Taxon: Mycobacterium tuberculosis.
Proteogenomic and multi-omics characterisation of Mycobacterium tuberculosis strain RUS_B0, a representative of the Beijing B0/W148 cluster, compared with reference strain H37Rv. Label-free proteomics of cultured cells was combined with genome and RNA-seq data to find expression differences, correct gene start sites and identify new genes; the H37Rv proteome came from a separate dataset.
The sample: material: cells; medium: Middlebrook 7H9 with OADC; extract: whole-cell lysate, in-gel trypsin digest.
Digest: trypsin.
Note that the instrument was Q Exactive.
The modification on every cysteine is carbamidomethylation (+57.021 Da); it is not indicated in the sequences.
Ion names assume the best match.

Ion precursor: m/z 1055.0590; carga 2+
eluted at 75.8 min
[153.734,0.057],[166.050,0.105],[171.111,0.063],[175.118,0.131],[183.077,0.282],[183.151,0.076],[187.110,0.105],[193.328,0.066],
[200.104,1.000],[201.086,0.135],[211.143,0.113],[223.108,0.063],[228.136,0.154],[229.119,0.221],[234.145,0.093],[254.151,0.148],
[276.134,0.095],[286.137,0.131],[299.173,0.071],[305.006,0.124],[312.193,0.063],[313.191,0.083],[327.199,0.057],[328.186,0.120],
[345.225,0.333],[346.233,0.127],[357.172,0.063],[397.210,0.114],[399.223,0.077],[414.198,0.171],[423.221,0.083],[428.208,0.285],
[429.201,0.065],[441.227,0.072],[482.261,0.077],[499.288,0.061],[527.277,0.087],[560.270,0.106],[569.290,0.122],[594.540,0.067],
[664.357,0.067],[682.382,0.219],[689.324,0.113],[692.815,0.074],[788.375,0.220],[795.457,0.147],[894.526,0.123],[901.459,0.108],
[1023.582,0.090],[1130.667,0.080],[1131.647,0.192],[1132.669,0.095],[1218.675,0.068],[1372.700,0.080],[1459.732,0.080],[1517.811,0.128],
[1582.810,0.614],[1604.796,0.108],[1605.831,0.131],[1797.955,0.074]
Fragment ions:
200.104  b2
1582.810  y13
428.208  b4
183.077  b2-NH3
788.375  y6
569.290  PLTEQ internal
328.186  IDV internal
397.210  y3
689.324  y5
901.459  y7
560.270  y4
234.145  y2
527.277  b5
313.191  b3
1372.700  y11
312.193  PLT internal
499.288  a5
What it could be:
1. AQIDVPLTEQLIVEYYSK (high, 99%)
Formula: C97H153N21O31
Bond coverage: 11 of 17
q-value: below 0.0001
From protein: Small ribosomal subunit protein uS4 (rpsD, P9WH35)
Taxon: Mycobacterium tuberculosis
Measured neutral mass: 2108.103 Da